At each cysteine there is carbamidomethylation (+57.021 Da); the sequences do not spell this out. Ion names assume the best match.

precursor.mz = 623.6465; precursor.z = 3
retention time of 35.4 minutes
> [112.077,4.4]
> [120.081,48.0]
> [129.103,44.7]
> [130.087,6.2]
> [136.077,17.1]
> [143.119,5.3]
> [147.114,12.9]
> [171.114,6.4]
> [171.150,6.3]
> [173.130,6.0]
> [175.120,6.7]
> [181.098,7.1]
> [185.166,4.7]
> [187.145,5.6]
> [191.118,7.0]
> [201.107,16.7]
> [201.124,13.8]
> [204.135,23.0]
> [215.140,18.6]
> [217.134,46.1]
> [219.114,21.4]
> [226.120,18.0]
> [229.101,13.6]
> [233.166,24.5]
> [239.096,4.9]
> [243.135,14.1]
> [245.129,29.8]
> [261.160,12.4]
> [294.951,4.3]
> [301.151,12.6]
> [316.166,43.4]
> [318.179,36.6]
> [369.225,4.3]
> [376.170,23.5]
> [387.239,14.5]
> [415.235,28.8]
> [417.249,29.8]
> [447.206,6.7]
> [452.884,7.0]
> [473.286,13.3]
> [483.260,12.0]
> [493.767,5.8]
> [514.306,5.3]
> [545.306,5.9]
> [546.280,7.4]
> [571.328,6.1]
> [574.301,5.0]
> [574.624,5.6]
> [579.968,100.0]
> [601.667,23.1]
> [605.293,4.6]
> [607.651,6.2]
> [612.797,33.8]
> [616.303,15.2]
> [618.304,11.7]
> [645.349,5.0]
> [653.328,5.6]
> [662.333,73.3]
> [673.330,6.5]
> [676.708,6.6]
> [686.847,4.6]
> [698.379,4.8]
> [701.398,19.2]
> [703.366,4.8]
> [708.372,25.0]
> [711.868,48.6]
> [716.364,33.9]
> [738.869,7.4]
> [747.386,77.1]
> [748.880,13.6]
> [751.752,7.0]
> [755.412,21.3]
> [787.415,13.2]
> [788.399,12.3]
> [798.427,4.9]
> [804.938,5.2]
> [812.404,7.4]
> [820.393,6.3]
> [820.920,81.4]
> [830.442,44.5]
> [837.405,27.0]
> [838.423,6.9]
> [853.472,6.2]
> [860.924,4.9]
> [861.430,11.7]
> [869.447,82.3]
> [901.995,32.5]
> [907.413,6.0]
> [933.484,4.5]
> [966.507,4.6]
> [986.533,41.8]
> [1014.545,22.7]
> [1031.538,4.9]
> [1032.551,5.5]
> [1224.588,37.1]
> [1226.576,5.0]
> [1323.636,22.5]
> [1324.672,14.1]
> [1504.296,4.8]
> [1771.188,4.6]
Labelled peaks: 147.114 [y(1) +K] | 204.135 [y(2) +G] | 318.179 [y(3) +N] | 417.249 [y(4) +V] | 545.306 [y(5) +Q] | 708.372 [y(6) +Y] | 837.405 [y(7) +E] | 483.260 [y(8) 2+ +K] | 1224.588 [y(11) +GSD] | 612.797 [y(11) 2+] | 662.333 [y(12) 2+ +V] | 711.868 [y(13) 2+ +V] | 747.386 [y(14) 2+ +A] | 820.920 [y(15) 2+ +F] | 869.447 [y(16) 2+ +P] | 579.968 [y(16) 3+] | 229.101 [b(2) +MP] | 376.170 [b(3) +F] | 447.206 [b(4) +A] | 546.280 [b(5) +V] | 645.349 [b(6) +V] | 129.103 [y(1)-H2O] | 130.087 [y(1)-NH3] | 301.151 [y(3)-NH3] | 820.393 [y(7)-NH3] | 653.328 [y(12)-H2O 2+] | 738.869 [y(14)-NH3 2+] | 812.404 [y(15)-NH3 2+] | 860.924 [y(16)-NH3 2+] | 201.107 [a(2)] | 143.119 [internal-AV-CO] | 171.114 [internal-AV] | 191.118 [internal-FA-CO] | 217.134 [internal-PF-CO] | 219.114 [internal-FA] | 245.129 [internal-PF] | 316.166 [internal-PFA] | 415.235 [internal-PFAV] | 514.306 [internal-PFAVV] | 571.328 [internal-PFAVVG] | 120.081 [immonium F] | 136.077 [immonium Y]
Top hit: MPFAVVGSDKEYQVNGK
Conf.: confident, 99%
Calculated mass: 1867.9138 Da; Bond coverage: 14 of 16; From protein: Neuronal-specific septin-3 (SEPTIN3, Q9UH03); Neutral mass: 1867.918 Da; Residues whose order the peaks leave open: G7-D9

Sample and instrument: Organism of origin: Homo sapiens. The experiment used HCD for fragmentation.